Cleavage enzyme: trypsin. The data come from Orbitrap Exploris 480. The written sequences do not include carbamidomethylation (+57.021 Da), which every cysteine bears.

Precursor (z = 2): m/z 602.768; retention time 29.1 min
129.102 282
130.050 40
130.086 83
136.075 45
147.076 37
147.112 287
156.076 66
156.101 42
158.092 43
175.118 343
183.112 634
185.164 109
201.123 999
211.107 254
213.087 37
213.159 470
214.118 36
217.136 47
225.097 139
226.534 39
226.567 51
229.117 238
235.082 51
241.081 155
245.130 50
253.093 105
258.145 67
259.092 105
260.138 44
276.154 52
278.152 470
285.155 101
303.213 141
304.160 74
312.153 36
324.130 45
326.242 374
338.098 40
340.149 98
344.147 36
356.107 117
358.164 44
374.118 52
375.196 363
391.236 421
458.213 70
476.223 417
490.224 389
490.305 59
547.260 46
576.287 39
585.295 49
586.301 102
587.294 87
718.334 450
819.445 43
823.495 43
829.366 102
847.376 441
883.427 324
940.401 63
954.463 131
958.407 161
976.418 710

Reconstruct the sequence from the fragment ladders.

The precursor ion (m/z 602.768, charge 2+) has a neutral mass of 1203.521 Da.

y ladder as read from the C-terminus, with water plus a proton (19.018) as the base:
y1 175.118: +156.100 = R
y2 304.160: +129.042 = E
y3 375.196: +71.036 = A
y4 490.224: +115.028 = D
y6 718.334: +228.110 = a gap consistent with D + L/I, or E + V, or M + P
y7 847.376: +129.042 = E
y8 976.418: +129.042 = E
MH+ - last y ion: 228.11 = a gap consistent with D + L/I, or E + V, or M + P

Beginning at a proton (1.007), read the b ions from the N-terminus:
b2 229.117: +228.110 = a gap consistent with D + L/I, or E + V, or M + P
b3 358.164: +129.047 = E

Sequence with mass gaps: <gap 228.110>EE<gap 228.110>DAER.

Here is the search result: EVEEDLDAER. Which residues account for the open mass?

228.110 Da is EV, whose residues add up to 228.111.
228.110 Da is DL, whose residues add up to 228.111.
Calculated mass 1203.526 Da; observed 1203.521 Da.

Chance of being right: 0.99
Explained peaks: y_1-NH3 at 158.09; y_1 at 175.12; a_2 at 201.12; b_2-H2O at 211.11; b_2 at 229.12; internal EE-H2O at 241.08; internal EE at 259.09; y_2 at 304.16; b_3-H2O at 340.15; internal EED-H2O at 356.11; b_3 at 358.16; internal EED at 374.12; y_3 at 375.20; y_4 at 490.22; y_5-H2O at 585.30; y_6 at 718.33; y_7-H2O at 829.37; y_7 at 847.38; y_8-H2O at 958.41; y_8 at 976.42